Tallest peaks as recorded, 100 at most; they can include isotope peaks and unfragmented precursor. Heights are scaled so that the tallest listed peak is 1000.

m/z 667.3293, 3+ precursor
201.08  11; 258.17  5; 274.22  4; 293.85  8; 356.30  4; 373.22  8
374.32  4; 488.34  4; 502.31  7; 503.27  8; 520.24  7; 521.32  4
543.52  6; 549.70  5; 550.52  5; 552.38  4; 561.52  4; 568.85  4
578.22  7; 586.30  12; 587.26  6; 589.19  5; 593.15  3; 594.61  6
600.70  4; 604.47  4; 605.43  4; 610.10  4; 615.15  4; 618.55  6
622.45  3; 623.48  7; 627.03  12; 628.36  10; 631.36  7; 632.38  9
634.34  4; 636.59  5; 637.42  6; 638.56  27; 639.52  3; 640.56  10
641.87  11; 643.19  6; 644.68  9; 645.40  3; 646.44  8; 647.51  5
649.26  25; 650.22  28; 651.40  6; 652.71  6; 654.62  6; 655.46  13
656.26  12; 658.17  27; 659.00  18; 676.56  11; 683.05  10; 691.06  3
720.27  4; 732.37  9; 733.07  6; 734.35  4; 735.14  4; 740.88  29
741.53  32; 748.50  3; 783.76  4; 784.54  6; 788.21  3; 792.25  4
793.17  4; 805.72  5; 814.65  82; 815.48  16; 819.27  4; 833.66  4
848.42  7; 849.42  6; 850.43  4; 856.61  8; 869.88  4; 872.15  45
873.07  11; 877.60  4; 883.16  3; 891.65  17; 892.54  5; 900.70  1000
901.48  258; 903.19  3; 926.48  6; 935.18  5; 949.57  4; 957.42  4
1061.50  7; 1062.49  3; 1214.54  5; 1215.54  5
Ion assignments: 740.88: y12²⁺; 814.65: y13²⁺ +F; 872.15: y14²⁺ +D; 900.70: y15²⁺ +G; 638.56: y16³⁺ +L; 649.26: b6; 650.22: b11²⁺
Candidates:
1. SLGDFEVQYIFDPDAKR (strong)
Modified residues: none | Explained intensity: 58% | Bond coverage: 7 of 16 | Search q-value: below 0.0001 | Neutral mass: 1998.966 Da | Order taken from the database: V7-F11, D12-R17

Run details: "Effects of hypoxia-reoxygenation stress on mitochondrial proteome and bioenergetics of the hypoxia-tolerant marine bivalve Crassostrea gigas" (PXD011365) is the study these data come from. Origin (species): Magallana gigas. Sample details: material: gill mitochondria; extract: phosphoprotein-enriched mitochondrial proteins. Cleaved with trypsin. Low-resolution MS/MS; allow 0.5 m/z on fragment masses.